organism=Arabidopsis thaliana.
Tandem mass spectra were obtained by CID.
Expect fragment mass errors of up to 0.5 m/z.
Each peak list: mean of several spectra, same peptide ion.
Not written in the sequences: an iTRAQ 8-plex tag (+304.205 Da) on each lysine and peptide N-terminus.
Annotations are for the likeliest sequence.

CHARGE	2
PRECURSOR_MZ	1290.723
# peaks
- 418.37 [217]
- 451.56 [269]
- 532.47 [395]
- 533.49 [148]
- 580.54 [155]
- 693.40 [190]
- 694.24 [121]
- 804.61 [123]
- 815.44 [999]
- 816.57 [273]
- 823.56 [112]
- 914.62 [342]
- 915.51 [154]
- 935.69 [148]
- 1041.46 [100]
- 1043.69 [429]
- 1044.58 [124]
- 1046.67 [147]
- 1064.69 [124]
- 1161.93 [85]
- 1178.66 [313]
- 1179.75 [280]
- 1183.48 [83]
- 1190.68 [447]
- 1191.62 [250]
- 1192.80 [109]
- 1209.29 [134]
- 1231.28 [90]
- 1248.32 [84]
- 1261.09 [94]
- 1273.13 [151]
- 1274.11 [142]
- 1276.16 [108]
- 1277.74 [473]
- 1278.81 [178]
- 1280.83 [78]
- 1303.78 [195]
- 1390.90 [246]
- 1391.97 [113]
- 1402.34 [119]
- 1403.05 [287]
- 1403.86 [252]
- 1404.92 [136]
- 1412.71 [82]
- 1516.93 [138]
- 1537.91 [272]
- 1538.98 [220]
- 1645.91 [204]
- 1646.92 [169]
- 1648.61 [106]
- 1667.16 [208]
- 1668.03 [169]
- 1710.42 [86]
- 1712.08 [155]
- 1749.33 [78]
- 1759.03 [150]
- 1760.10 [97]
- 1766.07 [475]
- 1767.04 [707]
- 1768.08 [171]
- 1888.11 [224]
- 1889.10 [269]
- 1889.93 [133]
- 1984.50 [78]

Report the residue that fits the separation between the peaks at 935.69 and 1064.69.
The gap equals 129.00 and corresponds to glutamate (E), which has a residue mass of 129.04.

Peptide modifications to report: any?
No, nothing to report.

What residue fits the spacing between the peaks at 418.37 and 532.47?
Measured gap 114.10 versus residue mass 114.04: a match to asparagine (N).

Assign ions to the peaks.
580.54 = y2 +EK; 693.40 = y3 +I; 935.69 = y5 +LE; 1064.69 = y6 +E; 1178.66 = y7 +N; 1277.74 = y8 +V; 1390.90 = y9 +I; 1537.91 = y10 +F; 1766.07 = y12 +VE; 418.37 = b1 +I; 532.47 = b2 +N; 815.44 = b5 +PAD; 914.62 = b6 +V; 1043.69 = b7 +E; 1190.68 = b8 +F; 1303.78 = b9 +I; 1516.93 = b11 +VN; 1645.91 = b12 +E; 1759.03 = b13 +L; 1888.11 = b14 +E; 804.61 = y4-H2O; 1046.67 = y6-H2O; 533.49 = b2+i; 816.57 = b5+i; 915.51 = b6+i; 1044.58 = b7+i; 1179.75 = y7+i; 1191.62 = b8+i; 1278.81 = y8+i; 1391.97 = y9+i; 1538.98 = y10+i; 1646.92 = b12+i; 1760.10 = b13+i; 1889.10 = b14+i

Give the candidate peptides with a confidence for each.
INPADVEFIVNELEIEK
P(correct): 0.99

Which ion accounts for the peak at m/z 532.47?
m/z 532.47, ion b2, the first 2 residues (IN), charge 1+.

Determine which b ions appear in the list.
b1, b2, b5, b6, b7, b8, b9, b11, b12, b13 and b14.

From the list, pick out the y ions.
y2, y3, y5, y6, y7, y8, y9, y10 and y12.